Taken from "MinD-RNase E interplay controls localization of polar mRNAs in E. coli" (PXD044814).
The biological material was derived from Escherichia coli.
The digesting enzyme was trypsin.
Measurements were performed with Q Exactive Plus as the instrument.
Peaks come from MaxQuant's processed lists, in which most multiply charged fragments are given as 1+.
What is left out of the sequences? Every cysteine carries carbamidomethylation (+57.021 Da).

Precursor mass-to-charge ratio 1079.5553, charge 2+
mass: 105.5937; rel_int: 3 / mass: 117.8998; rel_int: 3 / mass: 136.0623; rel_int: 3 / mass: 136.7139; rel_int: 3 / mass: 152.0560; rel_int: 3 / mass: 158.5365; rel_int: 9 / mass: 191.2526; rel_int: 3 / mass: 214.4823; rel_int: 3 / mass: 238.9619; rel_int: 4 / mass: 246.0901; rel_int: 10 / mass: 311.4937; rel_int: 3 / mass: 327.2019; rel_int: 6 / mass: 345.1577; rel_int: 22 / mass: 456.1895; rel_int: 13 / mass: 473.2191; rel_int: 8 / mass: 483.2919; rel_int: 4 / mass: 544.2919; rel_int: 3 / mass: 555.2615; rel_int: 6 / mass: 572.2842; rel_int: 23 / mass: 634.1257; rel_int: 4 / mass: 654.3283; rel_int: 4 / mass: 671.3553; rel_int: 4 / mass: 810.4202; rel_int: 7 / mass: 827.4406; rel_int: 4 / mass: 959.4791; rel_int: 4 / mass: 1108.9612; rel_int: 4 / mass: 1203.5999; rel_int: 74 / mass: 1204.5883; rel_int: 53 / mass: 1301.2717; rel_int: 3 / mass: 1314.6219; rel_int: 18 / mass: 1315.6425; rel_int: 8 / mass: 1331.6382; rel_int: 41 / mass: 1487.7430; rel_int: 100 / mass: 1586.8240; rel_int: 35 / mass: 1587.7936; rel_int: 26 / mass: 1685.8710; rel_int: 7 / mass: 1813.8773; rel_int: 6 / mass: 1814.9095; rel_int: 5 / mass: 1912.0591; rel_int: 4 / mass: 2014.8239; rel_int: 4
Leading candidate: NMVGAVVGVQPFGGEGLSGTGPK (90%)
PTMs: none
Molecular formula: C94H152N26O30S
Calculated monoisotopic mass: 2157.0888 Da
From protein: Bifunctional protein PutA (putA, P09546)
Location: 1077-1099
Taxon: Escherichia coli
Order not shown by the fragments: N1-M2, G4-A5, G8-V9, P11-F12, G13-K23
Peak labels: 246.0901 is b(2), 327.2019 is VGAV internal, 345.1577 is b(3), 456.1895 is b(5)-NH3, 473.2191 is b(5), 544.2919 is a(6), 555.2615 is b(6)-NH3, 572.2842 is b(6), 654.3283 is b(7)-NH3, 671.3553 is b(7), 810.4202 is b(9)-NH3, 827.4406 is b(9), 959.4791 is y(11), 1203.5999 is y(13), 1314.6219 is y(14)-NH3, 1331.6382 is y(14), 1487.7430 is y(16), 1586.8240 is y(17), 1685.8710 is y(18)